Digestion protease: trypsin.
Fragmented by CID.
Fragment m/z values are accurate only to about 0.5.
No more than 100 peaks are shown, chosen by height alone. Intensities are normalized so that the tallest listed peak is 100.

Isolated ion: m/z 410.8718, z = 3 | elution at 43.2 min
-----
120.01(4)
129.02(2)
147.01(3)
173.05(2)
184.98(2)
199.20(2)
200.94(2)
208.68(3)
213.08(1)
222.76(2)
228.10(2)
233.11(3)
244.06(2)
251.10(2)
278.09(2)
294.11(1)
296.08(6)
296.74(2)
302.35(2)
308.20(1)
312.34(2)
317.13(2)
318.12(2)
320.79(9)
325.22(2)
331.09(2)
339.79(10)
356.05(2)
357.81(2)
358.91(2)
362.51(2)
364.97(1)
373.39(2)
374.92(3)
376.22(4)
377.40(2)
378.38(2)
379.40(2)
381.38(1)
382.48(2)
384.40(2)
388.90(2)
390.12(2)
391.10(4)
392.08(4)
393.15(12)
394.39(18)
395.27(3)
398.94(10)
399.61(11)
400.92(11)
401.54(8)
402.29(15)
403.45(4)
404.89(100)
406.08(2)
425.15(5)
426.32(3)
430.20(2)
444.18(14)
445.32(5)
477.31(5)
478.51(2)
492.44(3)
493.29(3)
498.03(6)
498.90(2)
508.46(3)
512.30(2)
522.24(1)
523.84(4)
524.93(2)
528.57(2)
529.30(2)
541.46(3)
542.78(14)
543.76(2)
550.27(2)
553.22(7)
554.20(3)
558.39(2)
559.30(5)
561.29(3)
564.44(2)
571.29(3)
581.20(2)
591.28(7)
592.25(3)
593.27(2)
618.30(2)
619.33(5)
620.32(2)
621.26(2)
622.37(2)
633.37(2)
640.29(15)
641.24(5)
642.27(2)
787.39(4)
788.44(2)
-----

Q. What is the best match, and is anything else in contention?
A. KSPMFSQFMK
Reliability: 0.99

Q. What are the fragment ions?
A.
m/z 147.01: y_1
m/z 278.09: y_2
m/z 425.15: y_3
m/z 553.22: y_4
m/z 640.29: y_5
m/z 320.79: y_5^2
m/z 787.39: y_6
m/z 394.39: y_6^2
m/z 444.18: b_4
m/z 591.28: b_5
m/z 339.79: b_6^2
m/z 477.31: b_8^2
m/z 542.78: b_9^2 or y_9-18^2
m/z 404.89: prec-18^3
m/z 120.01: Imm-F
m/z 445.32: b_4 isotope
m/z 554.20: y_4 isotope
m/z 592.25: b_5 isotope
m/z 641.24: y_5 isotope

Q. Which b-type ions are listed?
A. b4, b5, b6 and b8.